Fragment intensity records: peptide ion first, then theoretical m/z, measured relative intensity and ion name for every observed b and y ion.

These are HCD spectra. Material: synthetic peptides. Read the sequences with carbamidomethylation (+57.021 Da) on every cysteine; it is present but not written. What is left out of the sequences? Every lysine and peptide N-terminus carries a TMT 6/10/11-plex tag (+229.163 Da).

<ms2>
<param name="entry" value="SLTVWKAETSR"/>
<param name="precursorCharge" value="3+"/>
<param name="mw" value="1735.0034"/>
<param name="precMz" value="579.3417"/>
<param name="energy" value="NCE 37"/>
<mzs>175.119 262.151 317.202 363.199 430.286 460.772 492.241 531.334 553.811 563.278 587.373 603.346 622.892 630.402 653.869 687.413 710.411 737.937 781.453 816.482 920.536 1106.616 1306.732</mzs>
<intensities>0.71 0.12 0.36 0.54 0.26 0.08 0.07 0.51 0.27 0.24 0.82 0.17 0.40 0.42 0.37 1.00 0.26 0.31 0.55 0.14 0.10 0.17 0.05</intensities>
<annotation>"y1" "y2" "b1" "y3" "b2" "y6++" "y4" "b3" "y7++" "y5" "b6++" "y8++" "b7++" "b4" "y9++" "b8++" "y10++" "b9++" "b10++" "b5" "y6" "y7" "y9"</annotation>
</ms2>

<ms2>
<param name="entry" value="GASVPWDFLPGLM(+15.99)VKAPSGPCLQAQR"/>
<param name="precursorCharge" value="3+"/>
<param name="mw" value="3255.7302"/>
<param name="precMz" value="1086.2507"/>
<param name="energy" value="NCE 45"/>
<mzs>120.081 175.119 287.192 303.178 358.229 374.215 445.261 502.273 544.329 615.357 641.382 771.425 775.388 827.461 872.441 929.462 942.488 1016.494 1089.557 1113.547 1184.584 1202.641 1541.842 1640.910</mzs>
<intensities>0.13 0.12 0.14 0.02 0.33 0.04 1.00 0.03 0.65 0.04 0.02 0.01 0.01 0.03 0.04 0.07 0.31 0.03 0.07 0.22 0.11 0.03 0.03 0.01</intensities>
<annotation>"imm F" "y1" "b1" "y2" "b2" "y3" "b3" "y4" "b4" "y5" "b5" "y12++" "y6" "b6" "y7" "y8" "b7" "y9" "b8" "y10" "y11" "b9" "y12" "y13"</annotation>
</ms2>

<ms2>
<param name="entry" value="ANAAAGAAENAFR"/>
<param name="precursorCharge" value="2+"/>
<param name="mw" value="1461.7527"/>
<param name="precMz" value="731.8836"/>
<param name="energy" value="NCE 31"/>
<mzs>175.119 301.207 393.224 415.250 486.287 507.267 557.324 628.362 685.383 756.420 827.457 835.406 906.443 956.500 977.480 1048.517 1162.560</mzs>
<intensities>1.00 0.40 0.20 0.24 0.22 0.29 0.25 0.27 0.26 0.22 0.25 0.24 0.22 0.26 0.25 0.14 0.27</intensities>
<annotation>"y1" "b1" "y3" "b2" "b3" "y4" "b4" "b5" "b6" "b7" "b8" "y8" "y9" "b9" "y10" "y11" "y12"</annotation>
</ms2>

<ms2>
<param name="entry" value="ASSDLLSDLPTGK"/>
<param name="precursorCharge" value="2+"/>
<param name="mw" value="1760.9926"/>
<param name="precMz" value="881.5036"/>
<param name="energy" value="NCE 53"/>
<mzs>301.207 376.276 388.239 433.297 475.271 534.345 590.298 631.398 703.382 816.466 903.498 1018.525</mzs>
<intensities>0.37 0.10 0.24 0.14 0.11 0.05 1.00 0.10 0.13 0.04 0.01 0.04</intensities>
<annotation>"b1" "y1" "b2" "y2" "b3" "y3" "b4" "y4" "b5" "b6" "b7" "b8"</annotation>
</ms2>

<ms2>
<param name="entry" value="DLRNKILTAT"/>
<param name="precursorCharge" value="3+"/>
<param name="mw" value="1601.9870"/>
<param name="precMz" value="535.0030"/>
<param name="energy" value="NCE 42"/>
<mzs>120.066 191.103 307.695 345.197 364.716 438.292 458.281 495.313 599.887 614.382 629.906 656.429 706.953 728.425</mzs>
<intensities>0.23 0.09 0.08 1.00 0.05 0.04 0.17 0.08 0.16 0.11 0.91 0.12 0.08 0.17</intensities>
<annotation>"y1" "y2" "b3++" "b1" "b4++" "y6++" "b2" "y7++" "b6++" "b3" "y9++" "b7++" "b8++" "b4"</annotation>
</ms2>

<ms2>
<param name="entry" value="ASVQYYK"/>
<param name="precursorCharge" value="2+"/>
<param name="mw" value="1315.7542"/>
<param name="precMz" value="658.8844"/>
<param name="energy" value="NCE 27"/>
<mzs>301.207 376.276 388.239 487.308 539.339 615.366 702.402 778.430 830.461 941.493 1016.561</mzs>
<intensities>0.61 0.70 0.35 0.47 0.43 1.00 0.42 0.48 0.40 0.28 0.49</intensities>
<annotation>"b1" "y1" "b2" "b3" "y2" "b4" "y3" "b5" "y4" "b6" "y6"</annotation>
</ms2>

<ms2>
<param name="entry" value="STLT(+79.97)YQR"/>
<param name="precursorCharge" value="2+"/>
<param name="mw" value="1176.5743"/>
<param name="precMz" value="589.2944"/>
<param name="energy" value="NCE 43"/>
<mzs>175.119 303.178 317.202 418.250 466.241 531.334</mzs>
<intensities>1.00 0.09 0.22 0.54 0.15 0.43</intensities>
<annotation>"y1" "y2" "b1" "b2" "y3" "b3"</annotation>
</ms2>

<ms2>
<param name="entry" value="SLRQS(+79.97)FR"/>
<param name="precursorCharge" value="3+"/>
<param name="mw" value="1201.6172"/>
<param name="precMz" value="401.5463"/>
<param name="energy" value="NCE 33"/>
<mzs>175.119 293.697 317.202 322.187 357.727 430.286 441.226 586.387</mzs>
<intensities>0.80 1.00 0.68 0.74 0.29 0.61 0.03 0.06</intensities>
<annotation>"y1" "b3++" "b1" "y2" "b4++" "b2" "b5++" "b3"</annotation>
</ms2>

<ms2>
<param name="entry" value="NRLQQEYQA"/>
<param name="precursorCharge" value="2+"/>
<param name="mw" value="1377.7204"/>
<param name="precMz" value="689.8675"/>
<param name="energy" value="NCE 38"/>
<mzs>218.114 344.213 371.232 381.177 435.261 499.783 581.314 613.398 645.344 741.457 869.515 998.558 1035.522 1161.621</mzs>
<intensities>0.11 0.04 0.11 0.04 0.15 1.00 0.48 0.04 0.46 0.07 0.05 0.16 0.02 0.07</intensities>
<annotation>"y2" "b1" "b4++" "y3" "b5++" "b6++" "b7++" "b3" "b8++" "b4" "b5" "b6" "y8" "b7"</annotation>
</ms2>

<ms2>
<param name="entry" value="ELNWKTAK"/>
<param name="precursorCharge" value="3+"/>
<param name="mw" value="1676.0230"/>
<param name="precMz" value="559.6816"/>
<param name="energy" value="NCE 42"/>
<mzs>359.213 376.276 447.313 472.297 546.352 548.361 565.342 586.340 603.374 615.866 659.916 772.419</mzs>
<intensities>1.00 0.77 0.46 0.31 0.23 0.77 0.23 0.69 0.23 0.15 0.31 0.15</intensities>
<annotation>"b1" "y1" "y2" "b2" "y5++" "y3" "b5++" "b3" "y6++" "b6++" "y7++" "b4"</annotation>
</ms2>

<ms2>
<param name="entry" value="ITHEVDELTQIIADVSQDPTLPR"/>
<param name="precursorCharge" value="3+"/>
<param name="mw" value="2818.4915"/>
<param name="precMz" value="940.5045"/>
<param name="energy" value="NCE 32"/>
<mzs>175.119 272.172 343.254 355.705 385.256 405.240 462.753 486.303 527.274 581.361 583.356 583.816 634.340 698.370 710.403 754.912 809.472 811.454 826.442 827.444 846.972 904.486 913.474 924.499 954.020 1012.542 1053.541 1119.079 1127.569 1166.625 1167.605 1198.606 1267.673 1311.690 1395.732 1424.774 1508.816 1552.833 1621.900 1653.881</mzs>
<intensities>0.06 0.38 0.02 0.06 0.04 0.04 0.20 0.01 0.69 0.03 0.72 0.48 0.33 1.00 0.16 0.51 0.09 0.11 0.12 0.05 0.03 0.19 0.39 0.09 0.03 0.16 0.11 0.04 0.31 0.14 0.09 0.49 0.08 0.37 0.06 0.08 0.05 0.03 0.02 0.03</intensities>
<annotation>"y1" "y2" "b1" "b4++" "y3" "b5++" "b6++" "y4" "b7++" "b3" "y5" "b8++" "b9++" "b10++" "b4" "b11++" "b5" "b12++" "y7" "y15++" "b13++" "b14++" "y8" "b6" "b15++" "y9" "b7" "b18++" "y10" "b8" "b19++" "y11" "b9" "y12" "b10" "y13" "b11" "y14" "b12" "y15"</annotation>
</ms2>